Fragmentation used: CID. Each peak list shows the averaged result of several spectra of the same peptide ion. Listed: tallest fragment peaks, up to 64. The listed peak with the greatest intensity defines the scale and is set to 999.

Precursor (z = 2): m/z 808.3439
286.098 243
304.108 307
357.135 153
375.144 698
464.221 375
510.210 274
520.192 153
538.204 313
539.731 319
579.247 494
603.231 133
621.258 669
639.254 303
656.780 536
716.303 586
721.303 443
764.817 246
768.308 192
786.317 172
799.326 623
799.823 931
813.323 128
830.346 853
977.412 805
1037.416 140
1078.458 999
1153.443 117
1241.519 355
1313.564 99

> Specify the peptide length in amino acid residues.
14 residues long.

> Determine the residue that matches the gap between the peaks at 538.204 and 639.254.
Observed difference: 101.050. Matching residue: threonine (T). Residue mass: 101.048.

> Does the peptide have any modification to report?
Negative.

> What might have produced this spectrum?
SSEAYTFNHDSMAR
How sure: 99%
Also possible: none in contention

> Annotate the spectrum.
286.098 b3-H2O; 304.108 b3; 357.135 b4-H2O; 375.144 b4; 464.221 y4; 510.210 b9-H2O^2+; 520.192 b5-H2O; 538.204 b5; 539.731 y9^2+; 579.247 y5; 621.258 y10^2+; 639.254 b6; 656.780 y11^2+; 716.303 y6; 764.817 y13^2+; 768.308 b7-H2O; 786.317 b7; 799.326 precursor-H2O^2+; 799.823 precursor-NH3^2+; 813.323 y7-NH3; 830.346 y7; 977.412 y8; 1037.416 b9; 1078.458 y9; 1241.519 y10

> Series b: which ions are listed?
b3, b4, b5, b6, b7 and b9.

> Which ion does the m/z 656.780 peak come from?
The signal at m/z 656.780 corresponds to y11^2+, namely the last 11 residues (AYTFNHDSMAR), charge 2+.

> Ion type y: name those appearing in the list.
y4, y5, y6, y7, y8, y9, y10, y11 and y13.

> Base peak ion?
The ion at m/z 1078.458 is y9, corresponding to the last 9 residues (TFNHDSMAR), charge 1+.